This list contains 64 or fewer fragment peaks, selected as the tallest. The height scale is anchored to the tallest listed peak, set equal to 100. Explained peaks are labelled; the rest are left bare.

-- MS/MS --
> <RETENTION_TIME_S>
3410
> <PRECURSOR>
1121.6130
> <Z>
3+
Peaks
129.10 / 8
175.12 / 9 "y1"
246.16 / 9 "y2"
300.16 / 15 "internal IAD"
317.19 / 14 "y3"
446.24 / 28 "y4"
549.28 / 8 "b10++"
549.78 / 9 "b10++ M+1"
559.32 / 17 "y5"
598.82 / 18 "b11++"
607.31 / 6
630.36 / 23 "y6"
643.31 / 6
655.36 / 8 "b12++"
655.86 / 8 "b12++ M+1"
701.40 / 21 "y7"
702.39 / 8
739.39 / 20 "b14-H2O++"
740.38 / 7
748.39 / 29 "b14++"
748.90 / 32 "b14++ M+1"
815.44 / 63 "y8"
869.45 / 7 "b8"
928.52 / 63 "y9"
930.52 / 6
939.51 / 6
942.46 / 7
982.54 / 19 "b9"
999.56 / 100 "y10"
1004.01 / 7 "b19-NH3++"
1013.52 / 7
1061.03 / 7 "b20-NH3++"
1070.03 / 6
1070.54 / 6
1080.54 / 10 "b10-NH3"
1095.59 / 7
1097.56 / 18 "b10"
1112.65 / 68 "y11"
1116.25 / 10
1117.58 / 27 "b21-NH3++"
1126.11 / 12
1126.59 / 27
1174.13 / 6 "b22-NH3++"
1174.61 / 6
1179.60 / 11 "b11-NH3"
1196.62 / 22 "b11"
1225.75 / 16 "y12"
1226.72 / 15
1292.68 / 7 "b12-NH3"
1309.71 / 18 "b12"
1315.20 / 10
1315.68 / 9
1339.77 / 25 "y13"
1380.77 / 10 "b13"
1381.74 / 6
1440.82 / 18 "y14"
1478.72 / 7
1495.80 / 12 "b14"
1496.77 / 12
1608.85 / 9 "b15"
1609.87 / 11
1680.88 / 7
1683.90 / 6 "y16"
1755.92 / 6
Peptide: QAEDIGRVLDVIADIADQTNLLALNAAIEAAR
P(correct): 99%
Runners-up: none
Modified residues: none
Precursor error: +9.8 ppm
Bond coverage: 23 of 31
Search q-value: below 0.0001
From protein: Methyl-accepting chemotaxis protein (DVU_1869, Q72AX1)
Protein positions: 596-627
Species: Nitratidesulfovibrio vulgaris
Observed mass: 3361.817 Da

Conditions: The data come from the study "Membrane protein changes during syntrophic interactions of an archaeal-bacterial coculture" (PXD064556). The study covers Nitratidesulfovibrio vulgaris str. Hildenborough and Methanococcus maripaludis S2. Experimental condition: material: whole cells; medium: CCMA medium, anaerobic, 37 °C; time: stationary phase. Protease for the digest: trypsin. Instrument and fragmentation method: Orbitrap Exploris 480, HCD.